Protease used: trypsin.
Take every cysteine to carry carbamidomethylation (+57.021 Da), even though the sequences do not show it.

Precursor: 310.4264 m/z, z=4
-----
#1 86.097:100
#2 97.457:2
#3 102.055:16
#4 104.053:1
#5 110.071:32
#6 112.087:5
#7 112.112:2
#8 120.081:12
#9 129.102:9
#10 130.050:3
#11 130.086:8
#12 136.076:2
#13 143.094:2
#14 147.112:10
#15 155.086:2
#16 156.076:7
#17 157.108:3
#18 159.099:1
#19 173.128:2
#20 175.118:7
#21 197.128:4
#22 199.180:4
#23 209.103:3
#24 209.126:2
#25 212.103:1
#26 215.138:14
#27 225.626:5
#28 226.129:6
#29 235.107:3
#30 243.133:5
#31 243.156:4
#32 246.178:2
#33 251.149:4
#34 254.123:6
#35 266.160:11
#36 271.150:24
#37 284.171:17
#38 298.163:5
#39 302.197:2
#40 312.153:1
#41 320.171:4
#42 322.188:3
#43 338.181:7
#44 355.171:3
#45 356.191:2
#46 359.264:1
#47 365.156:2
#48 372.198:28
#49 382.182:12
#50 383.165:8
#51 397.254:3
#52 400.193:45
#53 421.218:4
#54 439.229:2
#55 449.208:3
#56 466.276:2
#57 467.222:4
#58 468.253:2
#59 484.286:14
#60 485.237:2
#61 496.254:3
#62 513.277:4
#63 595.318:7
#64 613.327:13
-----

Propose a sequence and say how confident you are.
RNELLESLHK
Confidence in the match: very strong

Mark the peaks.
m/z 86.097: imm. L/I
m/z 102.055: imm. E
m/z 110.071: imm. H
m/z 112.087: imm. R-NH3
m/z 129.102: y1-H2O+
m/z 130.086: y1-NH3+
m/z 147.112: y1+
m/z 215.138: internal EL-CO
m/z 243.133: internal EL
m/z 243.156: a2+
m/z 251.149: internal LH
m/z 254.123: b2-NH3+
m/z 266.160: y2-H2O+
m/z 271.150: b2+
m/z 284.171: y2+
m/z 298.163: y5-H2O++
m/z 320.171: internal SLH-H2O
m/z 338.181: internal SLH
m/z 372.198: a3+
m/z 382.182: b3-H2O+
m/z 383.165: b3-NH3+
m/z 397.254: y3+
m/z 400.193: b3+
m/z 466.276: y4-H2O+
m/z 467.222: internal ESLH
m/z 484.286: y4+
m/z 496.254: b4-NH3+
m/z 513.277: b4+
m/z 595.318: y5-H2O+
m/z 613.327: y5+

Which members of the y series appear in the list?
y1, y2, y3, y4 and y5.

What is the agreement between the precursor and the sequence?
m/z (calc) = 310.4267; error = -1.1 ppm.

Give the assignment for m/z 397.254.
The peak at m/z 397.254 belongs to y3+, i.e. the last 3 residues (LHK), charge 1+.

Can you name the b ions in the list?
b2, b3 and b4.